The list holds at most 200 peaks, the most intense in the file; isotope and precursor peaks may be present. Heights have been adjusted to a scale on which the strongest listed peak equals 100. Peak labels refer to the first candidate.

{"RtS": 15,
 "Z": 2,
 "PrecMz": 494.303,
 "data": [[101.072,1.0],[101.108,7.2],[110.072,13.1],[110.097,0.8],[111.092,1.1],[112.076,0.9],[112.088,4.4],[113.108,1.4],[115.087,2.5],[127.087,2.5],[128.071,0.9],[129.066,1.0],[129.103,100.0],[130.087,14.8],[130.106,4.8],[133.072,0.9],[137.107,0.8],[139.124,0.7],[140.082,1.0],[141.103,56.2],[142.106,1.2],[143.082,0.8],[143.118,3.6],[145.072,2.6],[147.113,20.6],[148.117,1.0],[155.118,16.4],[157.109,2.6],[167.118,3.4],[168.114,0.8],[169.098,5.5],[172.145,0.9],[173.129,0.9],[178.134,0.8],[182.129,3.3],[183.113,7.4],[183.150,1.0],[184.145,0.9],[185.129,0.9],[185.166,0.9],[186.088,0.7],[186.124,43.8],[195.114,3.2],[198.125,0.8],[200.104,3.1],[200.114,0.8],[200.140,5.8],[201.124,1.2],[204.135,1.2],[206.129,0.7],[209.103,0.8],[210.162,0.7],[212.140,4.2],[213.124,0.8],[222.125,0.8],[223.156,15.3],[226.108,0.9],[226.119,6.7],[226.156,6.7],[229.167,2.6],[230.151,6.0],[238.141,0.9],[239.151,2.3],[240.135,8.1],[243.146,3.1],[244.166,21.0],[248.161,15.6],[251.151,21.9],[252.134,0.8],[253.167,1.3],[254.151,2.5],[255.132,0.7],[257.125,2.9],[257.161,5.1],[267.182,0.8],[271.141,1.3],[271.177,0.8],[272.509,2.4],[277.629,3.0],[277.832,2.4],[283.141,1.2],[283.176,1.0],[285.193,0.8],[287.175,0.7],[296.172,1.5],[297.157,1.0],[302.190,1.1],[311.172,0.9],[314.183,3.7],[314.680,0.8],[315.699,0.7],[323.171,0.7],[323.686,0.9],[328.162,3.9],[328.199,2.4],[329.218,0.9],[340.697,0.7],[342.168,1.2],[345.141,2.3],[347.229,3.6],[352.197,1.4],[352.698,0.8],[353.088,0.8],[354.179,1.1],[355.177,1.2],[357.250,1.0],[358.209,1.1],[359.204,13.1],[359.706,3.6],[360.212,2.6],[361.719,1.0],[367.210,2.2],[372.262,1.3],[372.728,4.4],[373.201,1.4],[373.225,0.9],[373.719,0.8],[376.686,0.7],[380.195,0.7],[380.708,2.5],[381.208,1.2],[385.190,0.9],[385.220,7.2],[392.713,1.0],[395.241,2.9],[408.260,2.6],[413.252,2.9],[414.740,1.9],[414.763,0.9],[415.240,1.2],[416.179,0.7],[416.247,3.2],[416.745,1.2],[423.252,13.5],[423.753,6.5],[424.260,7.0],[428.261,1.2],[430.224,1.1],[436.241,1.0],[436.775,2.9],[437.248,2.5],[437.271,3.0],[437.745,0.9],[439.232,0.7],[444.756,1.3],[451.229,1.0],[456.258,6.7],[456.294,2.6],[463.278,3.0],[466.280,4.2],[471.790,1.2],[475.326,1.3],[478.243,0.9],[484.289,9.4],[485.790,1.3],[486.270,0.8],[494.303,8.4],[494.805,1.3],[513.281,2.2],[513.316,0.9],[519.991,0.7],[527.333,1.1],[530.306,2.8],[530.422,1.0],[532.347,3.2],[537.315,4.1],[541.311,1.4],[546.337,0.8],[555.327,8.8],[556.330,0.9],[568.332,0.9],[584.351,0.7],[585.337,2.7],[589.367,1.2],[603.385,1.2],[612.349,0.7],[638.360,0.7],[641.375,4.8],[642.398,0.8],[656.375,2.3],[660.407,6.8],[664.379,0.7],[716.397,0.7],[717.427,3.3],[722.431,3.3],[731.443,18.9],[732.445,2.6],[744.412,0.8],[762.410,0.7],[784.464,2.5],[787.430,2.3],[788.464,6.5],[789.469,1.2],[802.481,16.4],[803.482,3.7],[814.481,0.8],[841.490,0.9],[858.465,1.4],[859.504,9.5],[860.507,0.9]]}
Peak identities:
  147.113 y1 +K
  248.161 y2 +T
  347.229 y3 +V
  475.326 y4 +K
  532.347 y5 +G
  603.385 y6 +A
  660.407 y7 +G
  731.443 y8 +A
  802.481 y9 +A
  186.124 b1 +[+57.0215]-K
  257.161 b2 +A
  328.199 b3 +A
  385.220 b4 +G
  456.258 b5 +A
  513.281 b6 +G
  641.375 b7 +K
  841.490 b9 +VT
  129.103 y1-H2O
  130.087 y1-NH3
  230.151 y2-H2O
  329.218 y3-H2O
  642.398 y7-H2O
  784.464 y9-H2O
  239.151 b2-H2O
  240.135 b2-NH3
  311.172 b3-NH3
  367.210 b4-H2O
  439.232 b5-NH3
  722.431 b8-H2O
  361.719 b8-H2O 2+
  229.167 a2
  428.261 a5
  485.790 precursor-NH3 2+
  494.303 precursor 2+
  186.088 int. GAG
  200.104 int. AAG
  257.125 int. AGAG
  271.141 int. AAGA
  285.193 int. GKV
  314.183 int. GAGK
  101.108 K immonium
  130.106 y1-H2O isotope
  148.117 y1 isotope
  494.805 precursor 2+ isotope
  732.445 y8 isotope
  803.482 y9 isotope
Candidate sequences:
1) [+57.0215]-KAAGAGKVTK [more likely than not]
2) K[+57.0215]AAGAGKVTK [less likely]
The doubt is over which residue is modified.
Protein: Elongation factor 1-alpha 1 (Eef1a1, P10126)
Protein positions: 444-453

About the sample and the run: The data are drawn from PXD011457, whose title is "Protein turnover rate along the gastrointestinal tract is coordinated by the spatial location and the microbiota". Species sampled: Mus musculus. Sample details: fraction: SAX fraction pH 11. Protein cleavage by trypsin. The fragments were produced by HCD.